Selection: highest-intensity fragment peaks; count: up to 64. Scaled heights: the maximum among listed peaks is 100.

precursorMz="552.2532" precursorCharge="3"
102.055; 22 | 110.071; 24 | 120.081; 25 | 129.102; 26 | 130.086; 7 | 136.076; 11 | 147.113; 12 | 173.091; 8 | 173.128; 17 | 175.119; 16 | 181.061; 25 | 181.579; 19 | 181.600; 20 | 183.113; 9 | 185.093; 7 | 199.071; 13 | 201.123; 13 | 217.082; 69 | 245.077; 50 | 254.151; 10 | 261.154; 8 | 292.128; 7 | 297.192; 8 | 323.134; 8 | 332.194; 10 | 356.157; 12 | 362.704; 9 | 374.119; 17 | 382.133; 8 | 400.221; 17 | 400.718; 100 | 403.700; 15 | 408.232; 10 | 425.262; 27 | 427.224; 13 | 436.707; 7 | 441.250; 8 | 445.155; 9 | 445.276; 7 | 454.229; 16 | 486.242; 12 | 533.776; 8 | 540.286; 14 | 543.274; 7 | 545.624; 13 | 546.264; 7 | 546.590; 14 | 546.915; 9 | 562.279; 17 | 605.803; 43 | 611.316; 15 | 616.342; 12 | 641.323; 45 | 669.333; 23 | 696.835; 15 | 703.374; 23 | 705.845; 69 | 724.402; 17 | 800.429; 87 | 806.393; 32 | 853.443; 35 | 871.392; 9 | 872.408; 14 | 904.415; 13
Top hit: DEEASGFIHEDHLR (prob. 0.99)
Chemical formula: C70H103N21O26; Error: -0.3 ppm; Matched intensity: 43%; Cleavages seen: 9 of 13; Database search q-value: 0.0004; Taxon: Homo sapiens
Ion assignments: 705.845: y12²⁺, 217.082: a2, 245.077: b2, 641.323: y11²⁺, 605.803: y10²⁺, 806.393: y6, 425.262: y3, 120.081: imm. F, 110.071: imm. H, 669.333: y5, 102.055: imm. E, 374.119: b3, 175.119: y1, 403.700: y6²⁺, 696.835: y12-H2O²⁺, 540.286: y4, 408.232: y3-NH3, 445.155: b4, 382.133: internal-HED, 533.776: y8²⁺, 292.128: internal-SGF

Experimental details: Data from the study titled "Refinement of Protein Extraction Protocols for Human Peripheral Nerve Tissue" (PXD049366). Species of origin: Homo sapiens. Conditions of this sample: material: sural nerve tissue, fresh frozen; extract: RIPA buffer then 8 M urea, Bullet Blender; dose: 10000 µg tissue. Proteolysis was carried out with trypsin. Measured on Orbitrap Eclipse (HCD).